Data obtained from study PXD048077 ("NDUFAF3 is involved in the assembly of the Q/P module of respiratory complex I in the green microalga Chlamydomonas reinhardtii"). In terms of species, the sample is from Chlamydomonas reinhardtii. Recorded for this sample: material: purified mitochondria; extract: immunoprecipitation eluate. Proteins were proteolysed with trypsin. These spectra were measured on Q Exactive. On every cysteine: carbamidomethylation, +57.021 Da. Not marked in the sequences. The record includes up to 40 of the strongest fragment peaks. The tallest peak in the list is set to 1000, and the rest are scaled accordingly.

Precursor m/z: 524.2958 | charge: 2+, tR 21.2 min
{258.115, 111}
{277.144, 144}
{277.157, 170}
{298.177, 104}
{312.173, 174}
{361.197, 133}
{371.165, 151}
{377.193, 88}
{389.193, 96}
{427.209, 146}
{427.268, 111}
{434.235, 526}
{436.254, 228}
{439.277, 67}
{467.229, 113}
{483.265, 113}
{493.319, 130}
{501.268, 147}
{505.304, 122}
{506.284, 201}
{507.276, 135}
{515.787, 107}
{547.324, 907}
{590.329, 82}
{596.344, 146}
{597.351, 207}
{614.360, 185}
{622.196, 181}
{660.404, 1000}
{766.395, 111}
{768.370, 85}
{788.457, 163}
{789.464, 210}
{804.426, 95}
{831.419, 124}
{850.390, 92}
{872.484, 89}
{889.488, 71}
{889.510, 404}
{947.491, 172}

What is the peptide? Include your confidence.
#1 SATQLLTASR (confidence 99%)

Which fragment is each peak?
{"y4": 434.235, "y8-H2O^2+": 436.254, "b5": 501.268, "parent-NH3^2+": 515.787, "y5": 547.324, "b6-H2O": 596.344, "b6": 614.360, "y6": 660.404, "y7": 788.457, "y8-NH3": 872.484, "y8": 889.510}

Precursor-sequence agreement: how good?
By calculation the m/z is 524.2933, which means an error of +4.8 ppm.